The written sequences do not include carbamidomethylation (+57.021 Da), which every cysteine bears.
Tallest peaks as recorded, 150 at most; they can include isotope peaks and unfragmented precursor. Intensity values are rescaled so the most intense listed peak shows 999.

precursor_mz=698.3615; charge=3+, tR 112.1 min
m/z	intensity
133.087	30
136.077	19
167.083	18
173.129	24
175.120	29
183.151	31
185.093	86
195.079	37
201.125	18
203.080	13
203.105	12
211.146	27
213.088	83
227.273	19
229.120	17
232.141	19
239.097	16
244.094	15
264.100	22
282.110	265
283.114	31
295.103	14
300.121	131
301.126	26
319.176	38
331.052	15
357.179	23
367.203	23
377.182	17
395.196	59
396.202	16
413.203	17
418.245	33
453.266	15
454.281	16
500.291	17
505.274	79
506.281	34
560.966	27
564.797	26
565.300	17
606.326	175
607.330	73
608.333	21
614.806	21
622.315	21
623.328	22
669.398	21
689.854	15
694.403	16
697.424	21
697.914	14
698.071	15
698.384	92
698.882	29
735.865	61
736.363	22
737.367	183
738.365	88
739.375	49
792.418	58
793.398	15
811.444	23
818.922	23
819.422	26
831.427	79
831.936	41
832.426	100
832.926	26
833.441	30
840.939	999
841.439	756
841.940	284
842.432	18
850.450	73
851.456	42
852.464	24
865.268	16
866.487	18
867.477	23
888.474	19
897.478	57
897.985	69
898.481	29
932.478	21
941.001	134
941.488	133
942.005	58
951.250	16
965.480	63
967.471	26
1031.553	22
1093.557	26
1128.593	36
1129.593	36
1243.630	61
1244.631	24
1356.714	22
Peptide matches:
- DPSLPLLELQDIMTSVSGR with a sodium ion in place of a proton (+21.982 Da) (unlocalised) | 0.90
From protein: Acetyl-CoA carboxylase 1 (ACACA, Q13085)
Protein positions: 891-909
Neutral mass: 2092.063 Da
Annotation: y1 = 175.12 | y2 = 232.14 | y3 = 319.18 | y4 = 418.25 | y5 = 505.27 | y6 = 606.33 | y7 = 737.37 | y8 = 850.45 | y9 = 965.48 | y10 = 1093.56 | y13 2+ = 735.87 | y14 2+ = 792.42 | y15 2+ = 840.94 | y16 2+ = 897.48 | y17 2+ = 941.00 | b2 = 213.09 | b3 = 300.12 | b4 = 413.20 | b10 = 1128.59 | b11 = 1243.63 | b12 = 1356.71 | y8-H2O = 832.43 | y16-H2O 2+ = 888.47 | y17-NH3 2+ = 932.48 | b2-H2O = 195.08 | b3-H2O = 282.11 | b4-H2O = 395.20 | a2 = 185.09 | internal-SL-CO = 173.13 | internal-LP-CO = 183.15 | internal-SL = 201.13 | internal-LP = 211.15 | internal-DI = 229.12 | internal-QD = 244.09 | internal-LQD = 357.18 | b3-H2O 13C = 283.11 | b3 13C = 301.13 | b4-H2O 13C = 396.20 | y5 13C = 506.28 | y6 13C = 607.33 | y6 13C2 = 608.33 | y13 2+ 13C = 736.36 | y7 13C = 738.37 | y7 13C2 = 739.38 | y15 2+ 13C = 841.44 | y15 2+ 13C2 = 841.94 | y8 13C = 851.46 | y8 13C2 = 852.46 | y16 2+ 13C = 897.99 | y16 2+ 13C2 = 898.48 | b10 13C = 1129.59 | b11 13C = 1244.63

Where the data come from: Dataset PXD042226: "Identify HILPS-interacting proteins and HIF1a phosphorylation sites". Sample: Homo sapiens. Sample conditions: material: RNA pull-down eluate; treatment: bait: biotinylated antisense HILPS RNA (control). Protease used: trypsin. Precursors were fragmented using HCD; instrument: Q Exactive.